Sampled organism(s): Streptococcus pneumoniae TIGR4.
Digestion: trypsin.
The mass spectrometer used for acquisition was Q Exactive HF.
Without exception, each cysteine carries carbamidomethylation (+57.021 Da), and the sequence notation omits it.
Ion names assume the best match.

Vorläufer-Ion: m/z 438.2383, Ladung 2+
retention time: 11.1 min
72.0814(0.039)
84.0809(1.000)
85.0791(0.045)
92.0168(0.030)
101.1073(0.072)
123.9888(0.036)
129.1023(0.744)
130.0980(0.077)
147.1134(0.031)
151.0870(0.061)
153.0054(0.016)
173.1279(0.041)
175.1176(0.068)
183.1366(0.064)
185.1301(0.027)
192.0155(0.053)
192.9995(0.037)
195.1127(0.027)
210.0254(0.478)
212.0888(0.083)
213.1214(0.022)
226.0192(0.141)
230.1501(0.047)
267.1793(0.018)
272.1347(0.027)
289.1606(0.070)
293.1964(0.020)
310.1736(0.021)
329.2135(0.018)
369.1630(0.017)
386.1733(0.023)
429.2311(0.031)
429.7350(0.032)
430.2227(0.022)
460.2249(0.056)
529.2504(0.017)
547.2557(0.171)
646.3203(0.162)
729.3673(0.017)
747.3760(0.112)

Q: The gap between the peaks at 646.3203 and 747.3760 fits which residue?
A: Between the peaks lies a gap of 101.0557, matching threonine (T), for which the residue mass is 101.0477.

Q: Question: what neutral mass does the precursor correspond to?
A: M = (m/z − 1.00728) × 2 = 874.462 Da.

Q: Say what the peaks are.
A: 175.1176: y1 +R; 289.1606: y2 +N; 460.2249: y4 +GN; 547.2557: y5 +S; 646.3203: y6 +V; 747.3760: y7 +T; 230.1501: b2 +KT; 329.2135: b3 +V; 272.1347: y2-NH3; 386.1733: y3-NH3; 529.2504: y5-H2O; 729.3673: y7-H2O; 213.1214: b2-NH3; 101.1073: a1; 429.2311: parent-H2O^2; 72.0814: immonium V; 84.0809: immonium K-NH3; 429.7350: parent-H2O^2 iso1

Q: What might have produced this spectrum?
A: {"KTVSGNNR": "firm"}

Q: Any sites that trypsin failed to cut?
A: 1 missed: after K1.

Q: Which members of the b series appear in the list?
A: b2 and b3.

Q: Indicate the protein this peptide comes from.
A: Large ribosomal subunit protein bL28 (rpmB, P66155), residues 11 to 18.